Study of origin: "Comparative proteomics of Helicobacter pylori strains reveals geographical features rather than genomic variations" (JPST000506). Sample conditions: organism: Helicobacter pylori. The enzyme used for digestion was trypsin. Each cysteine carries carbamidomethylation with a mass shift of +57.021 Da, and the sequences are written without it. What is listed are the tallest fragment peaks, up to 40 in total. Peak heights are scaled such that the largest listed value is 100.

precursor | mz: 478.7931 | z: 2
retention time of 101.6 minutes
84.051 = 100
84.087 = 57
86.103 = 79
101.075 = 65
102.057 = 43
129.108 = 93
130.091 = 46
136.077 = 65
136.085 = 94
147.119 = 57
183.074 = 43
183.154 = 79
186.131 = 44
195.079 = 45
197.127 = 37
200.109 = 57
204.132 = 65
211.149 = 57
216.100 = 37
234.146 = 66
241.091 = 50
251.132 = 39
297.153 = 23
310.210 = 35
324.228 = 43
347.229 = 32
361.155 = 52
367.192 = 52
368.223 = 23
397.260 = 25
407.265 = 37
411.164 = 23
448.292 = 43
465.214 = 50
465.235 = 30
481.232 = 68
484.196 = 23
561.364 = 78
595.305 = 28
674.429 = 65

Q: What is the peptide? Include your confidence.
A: NAPLITLSK
Reliability: 99%

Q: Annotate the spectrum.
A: y2 = 234.146, y3 = 347.229, y5 = 561.364

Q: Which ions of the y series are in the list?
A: y2, y3 and y5.

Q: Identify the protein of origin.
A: Holo-[acyl-carrier-protein] synthase (acpS, O25488, Helicobacter pylori), residues 78 to 86.